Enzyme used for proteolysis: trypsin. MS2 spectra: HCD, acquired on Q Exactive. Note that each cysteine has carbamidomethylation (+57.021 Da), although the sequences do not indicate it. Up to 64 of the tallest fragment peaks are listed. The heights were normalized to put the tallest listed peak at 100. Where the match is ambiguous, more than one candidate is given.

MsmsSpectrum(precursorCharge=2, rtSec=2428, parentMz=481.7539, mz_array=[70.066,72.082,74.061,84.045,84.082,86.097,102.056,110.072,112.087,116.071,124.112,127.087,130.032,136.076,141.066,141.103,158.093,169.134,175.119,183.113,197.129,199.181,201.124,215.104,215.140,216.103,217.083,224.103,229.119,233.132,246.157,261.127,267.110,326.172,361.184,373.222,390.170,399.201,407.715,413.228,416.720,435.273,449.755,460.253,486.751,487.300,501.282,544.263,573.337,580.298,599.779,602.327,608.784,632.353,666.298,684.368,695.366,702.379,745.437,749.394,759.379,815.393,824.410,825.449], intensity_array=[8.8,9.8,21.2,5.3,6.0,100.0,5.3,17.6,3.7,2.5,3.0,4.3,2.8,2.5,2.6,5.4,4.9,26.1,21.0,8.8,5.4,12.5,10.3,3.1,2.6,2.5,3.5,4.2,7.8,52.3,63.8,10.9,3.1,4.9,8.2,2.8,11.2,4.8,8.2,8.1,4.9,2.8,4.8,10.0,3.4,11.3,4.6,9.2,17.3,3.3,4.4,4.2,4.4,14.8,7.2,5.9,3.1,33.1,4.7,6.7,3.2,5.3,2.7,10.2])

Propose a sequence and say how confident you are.
  M(ox)IEIVDAR - 99%

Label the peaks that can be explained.
175.12 y1 +R, 246.16 y2 +A, 361.18 y3 +D, 460.25 y4 +V, 573.34 y5 +I, 702.38 y6 +E, 261.13 b2 +M(ox)I, 390.17 b3 +E, 602.33 b5 +IV, 158.09 y1-NH3, 684.37 y6-H2O, 197.13 b2-CH4SO, 326.17 b3-CH4SO, 233.13 a2, 449.76 prec-CH4SO²⁺, 215.10 int(VD), 72.08 V immonium, 84.05 E-H2O immonium, 86.10 L/I immonium, 102.06 E immonium, 112.09 R-NH3 immonium

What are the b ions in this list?
b2, b3 and b5.